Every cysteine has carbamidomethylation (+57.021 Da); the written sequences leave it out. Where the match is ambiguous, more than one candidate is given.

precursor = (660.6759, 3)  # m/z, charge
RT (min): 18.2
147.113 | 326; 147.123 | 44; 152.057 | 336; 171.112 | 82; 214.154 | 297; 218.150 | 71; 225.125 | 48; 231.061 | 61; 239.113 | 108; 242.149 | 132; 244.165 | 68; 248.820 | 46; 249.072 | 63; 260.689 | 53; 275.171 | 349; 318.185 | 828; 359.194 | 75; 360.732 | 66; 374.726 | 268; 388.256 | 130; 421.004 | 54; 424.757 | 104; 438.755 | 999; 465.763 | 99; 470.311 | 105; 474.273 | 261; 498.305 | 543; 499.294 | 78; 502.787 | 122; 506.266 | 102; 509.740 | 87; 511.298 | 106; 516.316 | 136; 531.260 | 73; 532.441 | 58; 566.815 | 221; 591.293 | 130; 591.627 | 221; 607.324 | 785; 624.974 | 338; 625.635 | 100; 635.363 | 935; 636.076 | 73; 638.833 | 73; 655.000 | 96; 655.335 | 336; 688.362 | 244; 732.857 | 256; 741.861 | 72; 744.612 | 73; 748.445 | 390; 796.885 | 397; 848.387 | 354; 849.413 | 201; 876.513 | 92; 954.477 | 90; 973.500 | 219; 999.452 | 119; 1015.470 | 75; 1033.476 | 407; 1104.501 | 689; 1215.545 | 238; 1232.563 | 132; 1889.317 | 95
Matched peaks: y1 +K (147.113), y2 +A (218.150), y3 +G (275.171), y4 +I (388.256), y5 +Q (516.316), y7 +GN(deam) (688.362), y8 +C (848.387), y10 +GQ (1033.476), y11 +A (1104.501), y12 +Q (1232.563), y14^2 +HL (741.861), b4 (498.305), b5 +H (635.363), b5^2 (318.185), b6 +L (748.445), b6^2 (374.726), b7 +Q (876.513), b7^2 (438.755), b8^2 +A (474.273), b9^2 +G (502.787), b10^2 +Q (566.815), b13^2 +CGN(deam) (732.857), b14^2 +Q (796.885), y5-NH3 (499.294), y12-NH3 (1215.545), b8-NH3^2 (465.763), a4 (470.311), parent-NH3^3 (655.000), internal IG (171.112), internal LQ-CO (214.154), internal LQ (242.149)
Proposed sequence: REIVHLQAGQCGN(deam)QIGAK 0.50 or REIVHIQAGQCGN(deam)QIGAK 0.50
Observed mass: 1979.006 Da

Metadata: The specimen is from Homo sapiens. Sample conditions: run type: fraction series; strain: Hep3B; material: cells; health: hepatocellular carcinoma; method: Q Exactive, data-dependent LC-MS/MS; fraction: fraction 1. Precursor fragmentation: HCD.